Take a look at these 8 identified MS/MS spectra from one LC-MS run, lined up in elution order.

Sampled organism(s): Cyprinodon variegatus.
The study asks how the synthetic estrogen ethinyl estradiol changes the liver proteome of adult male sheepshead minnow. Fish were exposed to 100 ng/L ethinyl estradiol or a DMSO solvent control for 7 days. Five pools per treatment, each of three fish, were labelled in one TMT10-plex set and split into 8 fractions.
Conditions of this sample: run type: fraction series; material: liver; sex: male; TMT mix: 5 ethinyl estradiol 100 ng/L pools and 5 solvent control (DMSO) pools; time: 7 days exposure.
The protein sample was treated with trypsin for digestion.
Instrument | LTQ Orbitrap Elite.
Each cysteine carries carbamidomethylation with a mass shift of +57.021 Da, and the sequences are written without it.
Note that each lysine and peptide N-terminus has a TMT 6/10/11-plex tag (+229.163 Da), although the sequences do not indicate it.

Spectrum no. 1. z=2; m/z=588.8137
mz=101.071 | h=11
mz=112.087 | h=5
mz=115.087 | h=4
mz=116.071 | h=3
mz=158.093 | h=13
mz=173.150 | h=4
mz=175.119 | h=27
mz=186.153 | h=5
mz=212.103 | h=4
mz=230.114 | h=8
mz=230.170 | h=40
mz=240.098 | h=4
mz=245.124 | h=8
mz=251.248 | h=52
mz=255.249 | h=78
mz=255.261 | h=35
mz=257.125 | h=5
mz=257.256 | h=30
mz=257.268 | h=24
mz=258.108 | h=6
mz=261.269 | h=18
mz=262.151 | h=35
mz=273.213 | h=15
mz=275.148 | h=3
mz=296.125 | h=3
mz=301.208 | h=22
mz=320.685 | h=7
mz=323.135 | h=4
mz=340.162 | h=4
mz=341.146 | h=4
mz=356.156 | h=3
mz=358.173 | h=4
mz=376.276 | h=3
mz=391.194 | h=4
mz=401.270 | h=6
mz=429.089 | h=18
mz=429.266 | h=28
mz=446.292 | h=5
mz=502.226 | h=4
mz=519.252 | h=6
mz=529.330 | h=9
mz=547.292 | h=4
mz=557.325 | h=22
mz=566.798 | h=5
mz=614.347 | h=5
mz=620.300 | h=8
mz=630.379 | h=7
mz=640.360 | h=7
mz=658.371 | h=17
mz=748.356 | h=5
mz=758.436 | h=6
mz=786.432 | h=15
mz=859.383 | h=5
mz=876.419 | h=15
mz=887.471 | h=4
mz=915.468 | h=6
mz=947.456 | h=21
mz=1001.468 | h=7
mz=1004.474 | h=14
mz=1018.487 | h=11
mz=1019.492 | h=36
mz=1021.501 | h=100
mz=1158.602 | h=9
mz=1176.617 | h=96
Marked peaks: 175.119 (y1 +R); 262.151 (y2 +S); 391.194 (y3 +E); 519.252 (y4 +Q); 620.300 (y5 +T); 748.356 (y6 +Q); 876.419 (y7 +Q); 301.208 (b1 +A); 429.266 (b2 +Q); 557.325 (b3 +Q); 658.371 (b4 +T); 786.432 (b5 +Q); 915.468 (b6 +E); 158.093 (y1-NH3); 245.124 (y2-NH3); 502.226 (y4-NH3); 859.383 (y7-NH3); 640.360 (b4-H2O); 273.213 (a1); 401.270 (a2); 529.330 (a3); 630.379 (a4); 758.436 (a5); 1176.617 (precursor); 340.162 (internal QQT-H2O); 358.173 (internal QQT); 101.071 (imm. Q); 112.087 (imm. R-NH3); 230.170 (whole tag)
What it could be:
* AQQTQESR (0.99)
PTMs: only the fixed ones
Calculated mass: 1175.6098 Da
Explained intensity: 45%
Cleavages seen: 7 of 7
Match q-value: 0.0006
Source protein: Desmoplakin a (A0A3Q2DHX6)
Residues whose order the peaks leave open: none

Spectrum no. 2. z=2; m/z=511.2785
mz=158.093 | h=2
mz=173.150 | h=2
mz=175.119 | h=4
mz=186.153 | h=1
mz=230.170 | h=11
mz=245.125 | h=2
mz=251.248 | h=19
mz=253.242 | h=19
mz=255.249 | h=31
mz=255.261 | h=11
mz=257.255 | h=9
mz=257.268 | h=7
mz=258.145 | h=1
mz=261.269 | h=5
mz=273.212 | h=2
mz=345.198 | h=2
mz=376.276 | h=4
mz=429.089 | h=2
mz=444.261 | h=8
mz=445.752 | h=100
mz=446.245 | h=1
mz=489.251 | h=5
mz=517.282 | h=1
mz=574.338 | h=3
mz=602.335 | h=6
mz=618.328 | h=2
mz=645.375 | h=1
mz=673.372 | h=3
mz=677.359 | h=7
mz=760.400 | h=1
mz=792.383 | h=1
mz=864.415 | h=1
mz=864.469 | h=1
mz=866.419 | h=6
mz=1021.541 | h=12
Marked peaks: 175.119 (y1 +R); 677.359 (y7); 345.198 (b1 +D); 489.251 (b3 +SG); 602.335 (b4 +L); 673.372 (b5 +A); 760.400 (b6 +S); 158.093 (y1-NH3); 245.125 (y2-NH3); 574.338 (a4); 645.375 (a5); 230.170 (whole tag)
What it could be:
* DSGLASSR (0.90)
PTMs: only the fixed ones
Calculated mass: 1020.5403 Da
Explained intensity: 16%
Cleavages seen: 6 of 7
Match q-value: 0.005
Source protein: Spectrin beta chain (A0A3Q2GIH4)
Residues whose order the peaks leave open: S2-G3

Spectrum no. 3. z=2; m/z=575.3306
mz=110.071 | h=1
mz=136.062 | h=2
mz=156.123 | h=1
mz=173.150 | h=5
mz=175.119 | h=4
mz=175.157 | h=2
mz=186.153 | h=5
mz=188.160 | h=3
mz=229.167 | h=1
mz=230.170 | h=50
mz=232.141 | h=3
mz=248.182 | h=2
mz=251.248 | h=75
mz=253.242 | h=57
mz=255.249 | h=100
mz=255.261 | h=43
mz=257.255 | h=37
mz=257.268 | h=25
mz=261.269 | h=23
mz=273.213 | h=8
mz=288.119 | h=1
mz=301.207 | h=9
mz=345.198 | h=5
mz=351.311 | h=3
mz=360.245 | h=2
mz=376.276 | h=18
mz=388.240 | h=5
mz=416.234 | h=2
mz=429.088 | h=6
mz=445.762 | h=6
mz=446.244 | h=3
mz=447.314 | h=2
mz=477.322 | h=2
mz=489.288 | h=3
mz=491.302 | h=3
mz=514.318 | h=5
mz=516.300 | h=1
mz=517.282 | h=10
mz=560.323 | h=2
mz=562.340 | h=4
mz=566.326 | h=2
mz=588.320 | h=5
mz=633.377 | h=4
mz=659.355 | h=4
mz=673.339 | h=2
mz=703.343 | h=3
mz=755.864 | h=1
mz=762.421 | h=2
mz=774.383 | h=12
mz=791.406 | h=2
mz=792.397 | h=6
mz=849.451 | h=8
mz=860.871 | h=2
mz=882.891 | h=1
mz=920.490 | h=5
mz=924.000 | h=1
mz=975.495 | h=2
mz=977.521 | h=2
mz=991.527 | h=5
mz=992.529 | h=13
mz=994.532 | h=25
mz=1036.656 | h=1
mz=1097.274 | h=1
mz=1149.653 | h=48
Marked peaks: 376.276 (y1 +K); 491.302 (y2 +D); 562.340 (y3 +A); 633.377 (y4 +A); 762.421 (y5 +E); 849.451 (y6 +S); 301.207 (b1 +A); 388.240 (b2 +S); 517.282 (b3 +E); 588.320 (b4 +A); 659.355 (b5 +A); 774.383 (b6 +D); 273.213 (a1); 360.245 (a2); 489.288 (a3); 560.323 (a4); 566.326 (precursor-H2O++); 1149.653 (precursor); 230.170 (whole tag)
What it could be:
* ASEAADK (0.90)
PTMs: only the fixed ones
Calculated mass: 1148.6443 Da
Explained intensity: 29%
Cleavages seen: 6 of 6
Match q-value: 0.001
Source protein: Receptor expression-enhancing protein (A0A3Q2CAF4)
Residues whose order the peaks leave open: none

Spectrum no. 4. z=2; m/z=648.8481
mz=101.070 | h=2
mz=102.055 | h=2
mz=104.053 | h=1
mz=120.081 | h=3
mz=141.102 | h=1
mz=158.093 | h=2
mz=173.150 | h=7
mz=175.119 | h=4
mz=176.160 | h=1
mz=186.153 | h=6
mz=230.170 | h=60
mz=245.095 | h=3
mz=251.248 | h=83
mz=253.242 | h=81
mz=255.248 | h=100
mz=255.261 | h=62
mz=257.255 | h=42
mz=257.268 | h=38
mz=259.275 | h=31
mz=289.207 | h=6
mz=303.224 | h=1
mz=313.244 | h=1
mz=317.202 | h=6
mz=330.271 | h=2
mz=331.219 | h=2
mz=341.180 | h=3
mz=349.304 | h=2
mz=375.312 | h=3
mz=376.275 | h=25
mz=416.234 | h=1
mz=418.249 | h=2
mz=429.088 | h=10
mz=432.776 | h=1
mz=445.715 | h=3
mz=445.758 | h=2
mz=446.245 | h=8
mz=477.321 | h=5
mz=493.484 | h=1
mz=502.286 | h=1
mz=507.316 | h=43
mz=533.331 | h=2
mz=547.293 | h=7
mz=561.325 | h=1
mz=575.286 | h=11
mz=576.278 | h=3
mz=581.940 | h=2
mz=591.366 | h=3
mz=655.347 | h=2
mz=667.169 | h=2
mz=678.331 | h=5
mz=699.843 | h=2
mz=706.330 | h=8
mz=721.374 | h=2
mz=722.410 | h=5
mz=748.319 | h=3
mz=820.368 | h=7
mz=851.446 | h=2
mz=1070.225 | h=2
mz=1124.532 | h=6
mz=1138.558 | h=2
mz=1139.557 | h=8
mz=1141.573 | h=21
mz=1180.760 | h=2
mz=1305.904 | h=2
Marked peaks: 376.275 (y1 +K); 477.321 (y2 +T); 591.366 (y3 +N); 722.410 (y4 +M); 851.446 (y5 +E); 317.202 (b1 +S); 446.245 (b2 +E); 575.286 (b3 +E); 706.330 (b4 +M); 820.368 (b5 +N); 289.207 (a1); 418.249 (a2); 547.293 (a3); 678.331 (a4); 102.055 (imm. E); 104.053 (imm. M); 230.170 (whole tag)
What it could be:
* SEEMNTK (0.90)
PTMs: only the fixed ones
Calculated mass: 1295.6797 Da
Explained intensity: 21%
Cleavages seen: 6 of 6
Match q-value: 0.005
Residues whose order the peaks leave open: none

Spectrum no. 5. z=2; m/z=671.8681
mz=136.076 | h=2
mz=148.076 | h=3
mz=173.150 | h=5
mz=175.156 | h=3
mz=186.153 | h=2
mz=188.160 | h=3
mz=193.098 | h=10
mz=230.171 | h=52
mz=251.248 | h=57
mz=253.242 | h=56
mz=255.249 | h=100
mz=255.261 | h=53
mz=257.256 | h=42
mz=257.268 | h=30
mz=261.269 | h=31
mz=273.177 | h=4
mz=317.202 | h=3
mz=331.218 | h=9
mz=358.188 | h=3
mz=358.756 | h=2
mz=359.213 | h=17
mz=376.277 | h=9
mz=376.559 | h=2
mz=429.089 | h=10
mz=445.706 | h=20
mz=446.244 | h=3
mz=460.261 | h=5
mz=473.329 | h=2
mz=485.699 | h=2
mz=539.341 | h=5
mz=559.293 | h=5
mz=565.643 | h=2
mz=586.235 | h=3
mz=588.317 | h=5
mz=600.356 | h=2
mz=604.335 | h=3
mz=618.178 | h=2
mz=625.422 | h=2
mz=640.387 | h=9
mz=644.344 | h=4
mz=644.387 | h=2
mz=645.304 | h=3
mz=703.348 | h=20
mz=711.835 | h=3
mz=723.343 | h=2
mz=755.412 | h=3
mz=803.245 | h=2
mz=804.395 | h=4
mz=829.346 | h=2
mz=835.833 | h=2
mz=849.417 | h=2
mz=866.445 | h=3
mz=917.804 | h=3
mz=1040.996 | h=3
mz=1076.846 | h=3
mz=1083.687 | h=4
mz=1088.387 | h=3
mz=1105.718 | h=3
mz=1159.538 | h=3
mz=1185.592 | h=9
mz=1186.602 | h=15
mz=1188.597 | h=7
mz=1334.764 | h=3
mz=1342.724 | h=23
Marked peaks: 376.277 (y1 +K); 539.341 (y2 +Y); 640.387 (y3 +T); 755.412 (y4 +D); 359.213 (b1 +E); 460.261 (b2 +T); 588.317 (b3 +Q); 703.348 (b4 +D); 804.395 (b5 +T); 866.445 (y5-NH3); 331.218 (a1); 1342.724 (precursor); 136.076 (imm. Y); 230.171 (whole tag)
What it could be:
* ETQDTYK (0.90)
PTMs: only the fixed ones
Calculated mass: 1341.7182 Da
Explained intensity: 24%
Cleavages seen: 6 of 6
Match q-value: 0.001
Source protein: Desmoglein-2-like (DSG2, A0A3Q2EIL3)
Residues whose order the peaks leave open: none

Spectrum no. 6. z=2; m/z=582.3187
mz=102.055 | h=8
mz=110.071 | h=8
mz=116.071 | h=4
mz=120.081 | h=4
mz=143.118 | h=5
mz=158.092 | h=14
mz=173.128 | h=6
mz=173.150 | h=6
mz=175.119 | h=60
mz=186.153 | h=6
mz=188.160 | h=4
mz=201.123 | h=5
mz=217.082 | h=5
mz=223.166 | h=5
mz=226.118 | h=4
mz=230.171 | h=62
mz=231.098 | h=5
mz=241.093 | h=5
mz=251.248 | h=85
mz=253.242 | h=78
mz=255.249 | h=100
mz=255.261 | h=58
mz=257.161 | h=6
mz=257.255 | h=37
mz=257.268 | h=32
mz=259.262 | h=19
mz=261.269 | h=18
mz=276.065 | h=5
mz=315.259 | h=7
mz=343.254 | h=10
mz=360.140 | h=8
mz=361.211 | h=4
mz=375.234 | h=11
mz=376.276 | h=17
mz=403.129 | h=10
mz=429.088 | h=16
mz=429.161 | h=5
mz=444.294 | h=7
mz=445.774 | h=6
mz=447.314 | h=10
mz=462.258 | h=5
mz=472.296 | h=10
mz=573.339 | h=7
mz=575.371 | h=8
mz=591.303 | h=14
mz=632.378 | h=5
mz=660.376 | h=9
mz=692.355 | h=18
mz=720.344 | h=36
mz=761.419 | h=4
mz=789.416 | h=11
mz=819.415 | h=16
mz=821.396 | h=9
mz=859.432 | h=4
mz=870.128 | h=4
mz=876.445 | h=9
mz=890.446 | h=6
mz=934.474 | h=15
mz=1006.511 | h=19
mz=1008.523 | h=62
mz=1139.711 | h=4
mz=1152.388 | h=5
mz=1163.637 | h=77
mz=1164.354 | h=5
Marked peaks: 175.119 (y1 +R); 444.294 (y4 +VAV); 573.339 (y5 +E); 361.211 (b1 +M); 462.258 (b2 +T); 591.303 (b3 +E); 720.344 (b4 +E); 819.415 (b5 +V); 890.446 (b6 +A); 158.092 (y1-NH3); 257.161 (y2-NH3); 692.355 (a4); 1163.637 (precursor); 102.055 (imm. E); 230.171 (whole tag)
What it could be:
* MTEEVAVR (0.99)
PTMs: only the fixed ones
Calculated mass: 1162.6219 Da
Explained intensity: 30%
Cleavages seen: 7 of 7
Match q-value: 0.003
Source protein: Kynurenine formamidase (AFMID, A0A3Q2DD51)
Residues whose order the peaks leave open: none

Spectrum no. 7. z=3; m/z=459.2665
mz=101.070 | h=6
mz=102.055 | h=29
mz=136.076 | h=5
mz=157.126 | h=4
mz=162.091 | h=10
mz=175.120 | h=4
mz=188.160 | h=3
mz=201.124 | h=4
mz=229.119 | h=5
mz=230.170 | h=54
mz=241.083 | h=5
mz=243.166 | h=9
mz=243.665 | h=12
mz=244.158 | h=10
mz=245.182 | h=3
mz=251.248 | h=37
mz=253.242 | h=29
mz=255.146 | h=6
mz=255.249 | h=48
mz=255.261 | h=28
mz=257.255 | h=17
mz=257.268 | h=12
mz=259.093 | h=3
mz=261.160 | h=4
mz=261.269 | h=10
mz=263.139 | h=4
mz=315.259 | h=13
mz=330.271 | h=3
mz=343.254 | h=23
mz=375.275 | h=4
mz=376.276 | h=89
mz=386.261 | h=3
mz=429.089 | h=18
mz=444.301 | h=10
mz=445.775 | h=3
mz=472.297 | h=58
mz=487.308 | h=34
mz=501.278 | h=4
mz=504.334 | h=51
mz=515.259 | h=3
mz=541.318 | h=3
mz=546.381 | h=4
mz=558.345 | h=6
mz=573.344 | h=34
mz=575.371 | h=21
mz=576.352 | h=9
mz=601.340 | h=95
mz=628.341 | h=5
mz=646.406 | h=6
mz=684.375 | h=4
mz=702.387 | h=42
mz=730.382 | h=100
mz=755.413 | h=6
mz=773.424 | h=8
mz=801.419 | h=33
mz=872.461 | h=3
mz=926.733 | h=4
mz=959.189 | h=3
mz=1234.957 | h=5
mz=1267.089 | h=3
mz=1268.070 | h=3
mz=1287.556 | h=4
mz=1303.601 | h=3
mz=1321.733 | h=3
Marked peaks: 376.276 (y1 +K); 504.334 (y2 +Q); 575.371 (y3 +A); 646.406 (y4 +A); 343.254 (b1 +I); 472.297 (b2 +E); 601.340 (b3 +E); 730.382 (b4 +E); 801.419 (b5 +A); 872.461 (b6 +A); 487.308 (y2-NH3); 244.158 (y2-NH3++); 558.345 (y3-NH3); 315.259 (a1); 444.301 (a2); 573.344 (a3); 702.387 (a4); 773.424 (a5); 241.083 (internal EE-H2O); 259.093 (internal EE); 101.070 (imm. Q); 102.055 (imm. E); 230.170 (whole tag)
What it could be:
* IEEEAAQK (0.99)
PTMs: only the fixed ones
Calculated mass: 1374.7760 Da
Explained intensity: 68%
Cleavages seen: 7 of 7
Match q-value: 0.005
Source protein: Myosin-9 (A0A3Q2DV74)
Residues whose order the peaks leave open: none

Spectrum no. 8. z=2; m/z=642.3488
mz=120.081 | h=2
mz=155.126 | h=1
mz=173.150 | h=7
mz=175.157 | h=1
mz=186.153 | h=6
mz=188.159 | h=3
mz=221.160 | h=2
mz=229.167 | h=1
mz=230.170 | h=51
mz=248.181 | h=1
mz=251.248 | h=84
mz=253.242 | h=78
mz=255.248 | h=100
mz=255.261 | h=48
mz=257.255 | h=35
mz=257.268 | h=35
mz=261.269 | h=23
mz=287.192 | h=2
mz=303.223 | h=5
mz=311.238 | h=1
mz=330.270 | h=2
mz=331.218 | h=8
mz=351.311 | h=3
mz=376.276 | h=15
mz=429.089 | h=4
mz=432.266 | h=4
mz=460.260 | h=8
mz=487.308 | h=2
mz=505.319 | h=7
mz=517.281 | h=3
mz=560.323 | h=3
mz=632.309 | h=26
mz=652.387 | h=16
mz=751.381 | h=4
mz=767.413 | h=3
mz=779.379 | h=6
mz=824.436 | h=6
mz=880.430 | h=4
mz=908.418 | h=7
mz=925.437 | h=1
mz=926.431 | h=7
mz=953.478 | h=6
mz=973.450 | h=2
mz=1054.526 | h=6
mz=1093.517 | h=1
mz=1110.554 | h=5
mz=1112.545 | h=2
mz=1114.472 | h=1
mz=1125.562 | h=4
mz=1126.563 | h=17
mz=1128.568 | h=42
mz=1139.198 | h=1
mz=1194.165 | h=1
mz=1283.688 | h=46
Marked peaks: 376.276 (y1 +K); 505.319 (y2 +E); 652.387 (y3 +F); 767.413 (y4 +D); 824.436 (y5 +G); 953.478 (y6 +E); 331.218 (b1 +T); 460.260 (b2 +E); 517.281 (b3 +G); 632.309 (b4 +D); 779.379 (b5 +F); 908.418 (b6 +E); 487.308 (y2-H2O); 303.223 (a1); 432.266 (a2); 751.381 (a5); 880.430 (a6); 1283.688 (precursor); 120.081 (imm. F); 230.170 (whole tag)
What it could be:
* TEGDFEK (0.99)
PTMs: only the fixed ones
Calculated mass: 1282.6811 Da
Explained intensity: 30%
Cleavages seen: 6 of 6
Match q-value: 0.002
Residues whose order the peaks leave open: none